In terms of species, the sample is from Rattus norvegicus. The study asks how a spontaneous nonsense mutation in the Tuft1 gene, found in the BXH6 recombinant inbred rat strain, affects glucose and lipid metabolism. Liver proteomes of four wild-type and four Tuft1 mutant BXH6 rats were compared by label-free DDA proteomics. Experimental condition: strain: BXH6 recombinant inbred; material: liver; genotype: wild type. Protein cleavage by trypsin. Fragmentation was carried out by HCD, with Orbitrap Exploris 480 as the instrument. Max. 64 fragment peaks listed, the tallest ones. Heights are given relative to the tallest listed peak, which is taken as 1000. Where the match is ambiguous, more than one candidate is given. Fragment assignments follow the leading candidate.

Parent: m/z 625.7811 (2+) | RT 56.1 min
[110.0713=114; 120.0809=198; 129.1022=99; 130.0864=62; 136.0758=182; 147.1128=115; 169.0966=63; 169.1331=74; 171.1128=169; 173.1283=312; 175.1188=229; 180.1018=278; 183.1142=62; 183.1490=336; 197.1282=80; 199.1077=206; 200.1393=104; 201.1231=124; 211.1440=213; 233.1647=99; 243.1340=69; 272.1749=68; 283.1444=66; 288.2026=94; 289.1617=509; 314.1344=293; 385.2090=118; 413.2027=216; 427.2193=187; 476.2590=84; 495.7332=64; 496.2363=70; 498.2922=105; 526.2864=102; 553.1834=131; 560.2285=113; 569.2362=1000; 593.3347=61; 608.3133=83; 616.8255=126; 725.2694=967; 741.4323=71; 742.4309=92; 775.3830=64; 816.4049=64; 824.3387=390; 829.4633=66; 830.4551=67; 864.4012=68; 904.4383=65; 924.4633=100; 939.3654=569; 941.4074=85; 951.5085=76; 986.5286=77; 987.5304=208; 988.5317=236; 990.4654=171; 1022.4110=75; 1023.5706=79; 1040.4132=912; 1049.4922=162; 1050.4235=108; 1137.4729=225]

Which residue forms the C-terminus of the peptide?
Arginine, R.

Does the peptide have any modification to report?
The answer is yes: methylthio (MMTS) blocking on C8.

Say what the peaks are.
y1 = 175.12; y2 = 289.16; y4 = 553.18; y6 = 725.27; y7 = 824.34; y8 = 939.37; y9 = 1040.41; y10 = 1137.47; y10(2+) = 569.24; b2 = 211.14; b4 = 427.22; b5 = 526.29; y9-18 = 1022.41; y10-18(2+) = 560.23; a2 = 183.15; a5 = 498.29; int. PT-28 = 171.11; int. VT-28 = 173.13; int. VT-18 = 183.11; int. PT = 199.11; int. VT = 201.12; int. PTD = 314.13; int. PTDV = 413.20

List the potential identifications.
1. LPTDVTAC[Methylthio]DNR	99%